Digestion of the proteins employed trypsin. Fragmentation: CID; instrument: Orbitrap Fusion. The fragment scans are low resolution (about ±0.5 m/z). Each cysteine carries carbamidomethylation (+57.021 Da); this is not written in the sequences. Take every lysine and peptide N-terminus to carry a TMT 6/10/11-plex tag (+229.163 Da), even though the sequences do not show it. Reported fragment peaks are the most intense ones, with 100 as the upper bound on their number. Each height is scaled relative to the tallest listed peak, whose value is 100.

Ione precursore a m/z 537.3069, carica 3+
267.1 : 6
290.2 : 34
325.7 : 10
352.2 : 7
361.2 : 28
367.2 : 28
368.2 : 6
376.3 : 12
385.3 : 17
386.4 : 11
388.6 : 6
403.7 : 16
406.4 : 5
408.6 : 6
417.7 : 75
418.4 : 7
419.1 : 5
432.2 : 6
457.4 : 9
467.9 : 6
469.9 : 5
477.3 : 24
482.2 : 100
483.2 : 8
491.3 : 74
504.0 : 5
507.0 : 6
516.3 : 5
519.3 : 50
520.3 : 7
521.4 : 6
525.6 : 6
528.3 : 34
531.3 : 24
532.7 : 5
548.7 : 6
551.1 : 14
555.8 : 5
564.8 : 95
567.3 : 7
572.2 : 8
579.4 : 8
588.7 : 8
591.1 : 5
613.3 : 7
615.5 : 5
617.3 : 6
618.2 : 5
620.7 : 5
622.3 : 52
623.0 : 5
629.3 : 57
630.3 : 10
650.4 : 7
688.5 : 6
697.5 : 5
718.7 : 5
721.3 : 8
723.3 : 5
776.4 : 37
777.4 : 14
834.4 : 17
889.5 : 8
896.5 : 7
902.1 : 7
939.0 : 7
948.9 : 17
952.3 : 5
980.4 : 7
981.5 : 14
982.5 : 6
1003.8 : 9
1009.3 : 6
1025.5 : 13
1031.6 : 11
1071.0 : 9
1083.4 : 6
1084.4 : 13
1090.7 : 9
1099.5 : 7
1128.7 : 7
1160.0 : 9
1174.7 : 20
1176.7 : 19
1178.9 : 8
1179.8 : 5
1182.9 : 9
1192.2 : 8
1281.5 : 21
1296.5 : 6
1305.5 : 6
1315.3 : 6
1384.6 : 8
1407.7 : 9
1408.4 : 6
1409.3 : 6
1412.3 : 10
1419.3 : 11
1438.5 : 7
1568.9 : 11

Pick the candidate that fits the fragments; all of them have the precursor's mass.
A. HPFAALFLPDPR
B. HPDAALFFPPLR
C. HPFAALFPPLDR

Candidate B: HPDAALFFPPLR.

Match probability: 99%
Marked peaks: 290.2 b3²⁺, 325.7 b4²⁺, 361.2 b5²⁺, 367.2 b1, 385.3 y3, 388.6 y6²⁺, 417.7 b6²⁺, 482.2 y4, 483.2 y4 13C, 491.3 b7²⁺, 516.3 y9²⁺, 531.3 precursor-H2O³⁺, 564.8 b8²⁺, 622.3 y11²⁺, 629.3 y5, 630.3 y5 13C, 650.4 b4, 721.3 b5, 776.4 y6, 777.4 y6 13C, 834.4 b6, 889.5 y7, 981.5 b7, 982.5 b7 13C, 1031.6 y9